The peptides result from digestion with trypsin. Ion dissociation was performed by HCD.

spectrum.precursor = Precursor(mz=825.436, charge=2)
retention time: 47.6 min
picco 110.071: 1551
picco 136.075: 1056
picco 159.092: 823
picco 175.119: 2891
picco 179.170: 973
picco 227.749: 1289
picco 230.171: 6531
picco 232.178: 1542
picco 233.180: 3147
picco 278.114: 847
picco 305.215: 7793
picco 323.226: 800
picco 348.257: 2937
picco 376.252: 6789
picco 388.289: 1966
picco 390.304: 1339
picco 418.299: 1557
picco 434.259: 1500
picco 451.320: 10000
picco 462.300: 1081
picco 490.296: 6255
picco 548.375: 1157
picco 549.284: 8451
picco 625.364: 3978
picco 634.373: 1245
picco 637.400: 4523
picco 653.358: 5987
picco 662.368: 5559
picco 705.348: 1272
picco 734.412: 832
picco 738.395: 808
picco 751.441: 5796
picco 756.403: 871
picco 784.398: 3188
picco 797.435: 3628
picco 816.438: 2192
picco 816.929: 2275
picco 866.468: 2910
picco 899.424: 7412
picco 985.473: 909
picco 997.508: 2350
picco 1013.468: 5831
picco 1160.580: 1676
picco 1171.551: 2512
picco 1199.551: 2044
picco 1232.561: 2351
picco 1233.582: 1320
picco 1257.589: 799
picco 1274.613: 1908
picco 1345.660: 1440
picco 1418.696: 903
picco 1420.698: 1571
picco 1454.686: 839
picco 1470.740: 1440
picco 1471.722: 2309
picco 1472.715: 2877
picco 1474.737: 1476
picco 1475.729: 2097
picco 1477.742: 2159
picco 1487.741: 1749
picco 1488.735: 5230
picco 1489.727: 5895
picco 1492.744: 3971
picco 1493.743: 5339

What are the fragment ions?
451.32 -> y1; 637.40 -> y2; 751.44 -> y3; 866.47 -> y4; 997.51 -> y5; 1160.58 -> y6; 1274.61 -> y7; 376.25 -> b1; 490.30 -> b2; 653.36 -> b3; 784.40 -> b4; 899.42 -> b5; 1013.47 -> b6; 1199.55 -> b7; 734.41 -> y3-NH3; 1257.59 -> y7-NH3; 348.26 -> a1; 462.30 -> a2; 625.36 -> a3; 756.40 -> a4; 985.47 -> a6; 1171.55 -> a7; 278.11 -> int(NY); 136.08 -> imm. Y; 159.09 -> imm. W; 305.22 -> whole tag

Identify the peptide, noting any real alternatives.
* (+304.21)-ANYMDNWK(+304.21) (99%)

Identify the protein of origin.
Nucleoporin SEH1 (SEH1L, Q96EE3), residues 307 to 314.

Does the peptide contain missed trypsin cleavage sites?
It has none.

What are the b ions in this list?
b1, b2, b3, b4, b5, b6 and b7.